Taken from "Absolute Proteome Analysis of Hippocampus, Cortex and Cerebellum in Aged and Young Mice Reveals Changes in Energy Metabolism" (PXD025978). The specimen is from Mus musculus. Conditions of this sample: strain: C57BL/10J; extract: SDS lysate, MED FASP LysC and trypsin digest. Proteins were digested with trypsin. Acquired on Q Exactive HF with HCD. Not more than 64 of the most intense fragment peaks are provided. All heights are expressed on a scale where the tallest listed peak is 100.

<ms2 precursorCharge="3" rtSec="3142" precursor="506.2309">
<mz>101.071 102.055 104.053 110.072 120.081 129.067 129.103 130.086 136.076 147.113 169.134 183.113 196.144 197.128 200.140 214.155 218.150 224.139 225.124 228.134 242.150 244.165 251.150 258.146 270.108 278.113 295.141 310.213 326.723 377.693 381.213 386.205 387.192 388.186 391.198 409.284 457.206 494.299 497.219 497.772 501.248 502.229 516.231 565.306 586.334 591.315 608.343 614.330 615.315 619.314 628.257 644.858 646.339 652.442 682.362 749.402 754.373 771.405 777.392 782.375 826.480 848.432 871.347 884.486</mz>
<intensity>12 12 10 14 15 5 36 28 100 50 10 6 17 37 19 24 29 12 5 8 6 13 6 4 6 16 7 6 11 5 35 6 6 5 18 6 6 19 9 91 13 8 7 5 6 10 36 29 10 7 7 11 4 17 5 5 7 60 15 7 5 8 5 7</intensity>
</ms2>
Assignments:
y1 +K 147.113
y5 646.339
b2 +LH 251.150
b4 +MD 497.219
b5 +M 628.257
b7 +EN 871.347
y1-H2O 129.103
y1-NH3 130.086
y2-H2O 258.146
y3-H2O 387.192
y4-NH3 516.231
y8-NH3++ 502.229
imm Q 101.071
imm E 102.055
imm M 104.053
imm H 110.072
Likeliest peptide: LHMDMENLQEEK, probability 90%
Modifications: none
Molecular formula: C62H101N17O23S2
Precursor mass error: +0.7 ppm
Intensity explained: 21%
Bond coverage: 5 of 11
Organism: Mus musculus
Precursor neutral mass: 1515.671 Da
Order not shown by the fragments: L1-H2, M3-D4, E6-N7, L8-E11